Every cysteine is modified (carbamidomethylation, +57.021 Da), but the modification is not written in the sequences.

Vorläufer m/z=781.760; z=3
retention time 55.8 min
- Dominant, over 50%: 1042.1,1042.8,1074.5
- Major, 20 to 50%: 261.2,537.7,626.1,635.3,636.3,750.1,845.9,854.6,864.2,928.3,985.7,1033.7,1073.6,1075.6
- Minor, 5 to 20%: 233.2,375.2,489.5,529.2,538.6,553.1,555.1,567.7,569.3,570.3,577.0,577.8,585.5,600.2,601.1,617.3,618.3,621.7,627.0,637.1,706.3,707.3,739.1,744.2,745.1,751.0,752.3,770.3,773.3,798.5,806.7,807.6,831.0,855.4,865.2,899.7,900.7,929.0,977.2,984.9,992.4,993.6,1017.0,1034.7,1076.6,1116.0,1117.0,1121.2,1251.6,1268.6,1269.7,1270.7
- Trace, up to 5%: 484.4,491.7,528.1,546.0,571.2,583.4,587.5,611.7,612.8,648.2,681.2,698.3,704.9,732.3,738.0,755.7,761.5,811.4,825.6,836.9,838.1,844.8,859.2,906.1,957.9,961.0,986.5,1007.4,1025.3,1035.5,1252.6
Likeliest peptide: IFNNGADLSGITEENAPLK[+6.0201]LSK[+6.0201]
Confidence: 0.99
Modifications: a heavy SILAC label on K19 and a heavy SILAC label on K22
Theoretical neutral mass: 2342.2520 Da
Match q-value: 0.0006
Precursor neutral mass: 2342.258 Da
Interpreted peaks: y11++ = 621.7; y14++ = 750.1; y15++ = 806.7; y16++ = 864.2; y17++ = 899.7; y18++ = 928.3; y19++ = 984.9; y20++ = 1042.1; y21++ = 1116.0; y21+++ = 744.2; b2 = 261.2; b3 = 375.2; b6 = 617.3; b7 = 732.3; b18++ = 929.0; y9-H2O = 993.6; b5-NH3 = 529.2; a2 = 233.2

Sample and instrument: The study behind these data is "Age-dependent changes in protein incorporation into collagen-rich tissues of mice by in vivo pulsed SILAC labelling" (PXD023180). Sample organism: Mus musculus. Bone/cartilage: DTT/IAA, 4 M GuHCl, trypsin; plasma and cryomilled skin: urea/SDS extraction, methanol/chloroform precipitation, trypsin; C18 SPE. Nano-LC (50 cm EASY-Spray, 60 min gradient) on Orbitrap Fusion Lumos or Q Exactive HF. The sample: treatment: pulsed SILAC heavy lysine diet. Proteins were proteolysed with trypsin. Which fragmentation method? CID. Fragment m/z values are accurate only to about 0.5.